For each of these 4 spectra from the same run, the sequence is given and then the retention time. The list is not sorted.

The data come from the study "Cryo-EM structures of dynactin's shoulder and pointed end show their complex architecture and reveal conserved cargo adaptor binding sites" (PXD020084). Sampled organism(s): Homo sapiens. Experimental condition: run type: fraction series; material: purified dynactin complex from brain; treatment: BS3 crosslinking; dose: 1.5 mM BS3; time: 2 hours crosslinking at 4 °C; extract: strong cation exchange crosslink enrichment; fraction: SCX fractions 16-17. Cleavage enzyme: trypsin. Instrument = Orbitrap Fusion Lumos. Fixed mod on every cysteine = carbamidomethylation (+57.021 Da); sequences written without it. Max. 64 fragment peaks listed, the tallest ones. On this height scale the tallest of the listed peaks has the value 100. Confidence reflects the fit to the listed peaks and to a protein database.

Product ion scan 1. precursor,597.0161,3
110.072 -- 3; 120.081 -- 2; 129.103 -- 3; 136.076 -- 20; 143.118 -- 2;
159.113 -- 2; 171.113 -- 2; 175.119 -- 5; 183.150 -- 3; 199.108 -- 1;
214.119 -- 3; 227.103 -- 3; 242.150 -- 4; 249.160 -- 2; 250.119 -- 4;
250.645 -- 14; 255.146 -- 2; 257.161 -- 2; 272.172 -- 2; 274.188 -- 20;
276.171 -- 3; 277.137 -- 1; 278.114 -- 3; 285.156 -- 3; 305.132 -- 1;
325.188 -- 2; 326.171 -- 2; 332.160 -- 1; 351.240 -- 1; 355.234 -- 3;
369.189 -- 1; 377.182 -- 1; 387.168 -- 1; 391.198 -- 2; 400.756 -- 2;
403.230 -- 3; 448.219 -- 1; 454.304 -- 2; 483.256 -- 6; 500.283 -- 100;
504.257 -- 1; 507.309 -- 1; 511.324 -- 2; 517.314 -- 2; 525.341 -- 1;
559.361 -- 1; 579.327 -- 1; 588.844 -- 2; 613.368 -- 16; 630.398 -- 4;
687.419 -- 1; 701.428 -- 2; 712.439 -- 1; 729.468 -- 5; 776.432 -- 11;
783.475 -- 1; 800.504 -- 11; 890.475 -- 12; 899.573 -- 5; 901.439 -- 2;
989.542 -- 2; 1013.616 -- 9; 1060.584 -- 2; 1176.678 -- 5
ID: FKIQLVAVNYIPEVR (0.99)
Fragment ions: y1 = 175.12; y2 = 274.19; y3 = 403.23; y4 = 500.28; y4++ = 250.65; y5 = 613.37; y6 = 776.43; y7 = 890.48; y8 = 989.54; y9 = 1060.58; b2 = 276.17; b4 = 517.31; b5 = 630.40; b6 = 729.47; b7 = 800.50; b7++ = 400.76; b8 = 899.57; b9 = 1013.62; b9++ = 507.31; b10 = 1176.68; b10++ = 588.84; y2-NH3 = 257.16; y4-NH3 = 483.26; b6-NH3 = 712.44; b7-NH3 = 783.48; internal VA-CO = 143.12; internal VA = 171.11; internal PE-CO = 199.11; internal VN = 214.12; internal PE = 227.10; internal IQ = 242.15; internal NY-CO = 250.12; internal NY = 278.11; internal AVN = 285.16; internal PEV = 326.17; internal IQL = 355.23; internal VNY = 377.18; internal NYI = 391.20; internal AVNY = 448.22; internal IQLV = 454.30; immonium F = 120.08; immonium Y = 136.08
RT: 72.4 min

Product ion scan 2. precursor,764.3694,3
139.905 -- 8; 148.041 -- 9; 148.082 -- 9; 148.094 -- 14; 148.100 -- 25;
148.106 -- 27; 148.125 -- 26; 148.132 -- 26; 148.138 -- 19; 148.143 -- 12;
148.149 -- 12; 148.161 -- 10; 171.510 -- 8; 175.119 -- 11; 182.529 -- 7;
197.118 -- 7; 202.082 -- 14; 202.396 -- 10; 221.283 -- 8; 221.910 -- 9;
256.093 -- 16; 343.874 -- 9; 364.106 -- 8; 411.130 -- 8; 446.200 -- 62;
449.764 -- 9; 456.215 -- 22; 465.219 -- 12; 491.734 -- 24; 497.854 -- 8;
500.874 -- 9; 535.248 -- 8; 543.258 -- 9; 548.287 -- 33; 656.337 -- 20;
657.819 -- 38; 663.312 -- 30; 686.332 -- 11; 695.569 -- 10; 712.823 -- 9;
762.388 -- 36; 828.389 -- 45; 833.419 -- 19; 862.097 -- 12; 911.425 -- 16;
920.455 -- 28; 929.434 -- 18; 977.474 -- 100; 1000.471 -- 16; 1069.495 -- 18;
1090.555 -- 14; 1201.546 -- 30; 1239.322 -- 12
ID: RSSDPLGDTASNLGSAVDELMR (0.99)
Fragment ions: y1 = 175.12; y4 = 548.29; y5 = 663.31; y6 = 762.39; y7 = 833.42; y8 = 920.46; y9 = 977.47; y10 = 1090.56; b4 = 446.20; b5 = 543.26; b6 = 656.34; b8 = 828.39; b9 = 929.43; b9++ = 465.22; b10 = 1000.47; b12 = 1201.55; b13++ = 657.82; b14++ = 686.33; b9-H2O = 911.43; b9-H2O++ = 456.22; b10-H2O++ = 491.73; b11-H2O = 1069.50; b11-H2O++ = 535.25; internal SN = 202.08
RT: 76.6 min

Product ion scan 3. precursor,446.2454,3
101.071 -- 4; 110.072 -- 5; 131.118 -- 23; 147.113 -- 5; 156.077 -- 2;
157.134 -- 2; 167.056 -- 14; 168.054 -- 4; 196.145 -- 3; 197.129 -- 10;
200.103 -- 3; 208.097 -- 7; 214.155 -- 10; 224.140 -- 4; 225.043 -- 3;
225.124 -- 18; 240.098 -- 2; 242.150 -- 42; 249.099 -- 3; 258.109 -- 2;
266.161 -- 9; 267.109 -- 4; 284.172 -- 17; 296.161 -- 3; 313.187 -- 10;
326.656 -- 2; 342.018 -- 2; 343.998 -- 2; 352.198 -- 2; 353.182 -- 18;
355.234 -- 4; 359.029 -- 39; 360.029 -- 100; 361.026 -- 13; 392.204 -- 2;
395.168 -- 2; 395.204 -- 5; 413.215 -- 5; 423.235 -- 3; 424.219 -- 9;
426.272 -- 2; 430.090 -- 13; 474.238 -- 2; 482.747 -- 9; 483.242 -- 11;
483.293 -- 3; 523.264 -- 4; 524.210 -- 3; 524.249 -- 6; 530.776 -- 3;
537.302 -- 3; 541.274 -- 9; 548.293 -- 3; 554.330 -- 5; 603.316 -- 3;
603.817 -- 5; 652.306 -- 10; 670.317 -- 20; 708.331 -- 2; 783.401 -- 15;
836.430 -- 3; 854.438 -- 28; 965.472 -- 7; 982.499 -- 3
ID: LQLQALEQEHK (0.99)
Fragment ions: y1 = 147.11; y2 = 284.17; y3 = 413.22; y4 = 541.27; y5 = 670.32; y6 = 783.40; y6++ = 392.20; y7 = 854.44; y8 = 982.50; y9++ = 548.29; b2 = 242.15; b3 = 355.23; b4 = 483.29; b5 = 554.33; y2-H2O = 266.16; y3-H2O = 395.20; y4-H2O = 523.26; y4-NH3 = 524.25; y5-H2O = 652.31; y5-H2O++ = 326.66; y7-H2O = 836.43; y8-NH3 = 965.47; y8-H2O++ = 482.75; y8-NH3++ = 483.24; y10-H2O++ = 603.32; b2-H2O = 224.14; b2-NH3 = 225.12; b5-NH3 = 537.30; a2 = 214.16; internal QA = 200.10; internal EQ-H2O = 240.10; internal EH-H2O = 249.10; internal EQ = 258.11; internal EH = 267.11; internal LQA = 313.19; internal QEH = 395.17; internal LQAL = 426.27; internal EQEH = 524.21; immonium Q = 101.07; immonium H = 110.07
RT: 40.2 min

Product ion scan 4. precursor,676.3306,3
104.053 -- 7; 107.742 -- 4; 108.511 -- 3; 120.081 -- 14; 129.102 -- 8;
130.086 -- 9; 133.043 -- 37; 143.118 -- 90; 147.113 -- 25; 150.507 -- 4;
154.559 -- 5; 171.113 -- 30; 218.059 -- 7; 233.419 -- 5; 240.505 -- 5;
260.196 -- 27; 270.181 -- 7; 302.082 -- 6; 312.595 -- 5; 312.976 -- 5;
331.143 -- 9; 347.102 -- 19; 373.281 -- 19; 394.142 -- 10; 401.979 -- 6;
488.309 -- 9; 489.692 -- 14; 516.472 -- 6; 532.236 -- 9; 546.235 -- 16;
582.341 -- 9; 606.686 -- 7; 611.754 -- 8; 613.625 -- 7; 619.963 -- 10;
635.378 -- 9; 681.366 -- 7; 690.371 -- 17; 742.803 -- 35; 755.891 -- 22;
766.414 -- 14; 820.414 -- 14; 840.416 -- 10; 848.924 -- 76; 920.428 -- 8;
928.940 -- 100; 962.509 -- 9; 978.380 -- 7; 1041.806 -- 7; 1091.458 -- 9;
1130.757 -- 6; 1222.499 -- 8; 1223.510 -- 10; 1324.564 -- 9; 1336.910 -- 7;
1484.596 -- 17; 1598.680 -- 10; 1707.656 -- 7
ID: AVCGEMTRDQLMFDLLK (0.99)
Fragment ions: y1 = 147.11; y2 = 260.20; y3 = 373.28; y4 = 488.31; y5 = 635.38; y6 = 766.41; y11++ = 690.37; y12++ = 755.89; y13++ = 820.41; y14++ = 848.92; y15++ = 928.94; b2 = 171.11; b3 = 331.14; y1-H2O = 129.10; y1-NH3 = 130.09; y11-H2O++ = 681.37; y14-NH3++ = 840.42; y15-NH3++ = 920.43; a2 = 143.12; internal CG = 218.06; internal CGE = 347.10; internal MFD = 394.14; immonium M = 104.05; immonium F = 120.08; immonium C(cam) = 133.04
RT: 71.6 min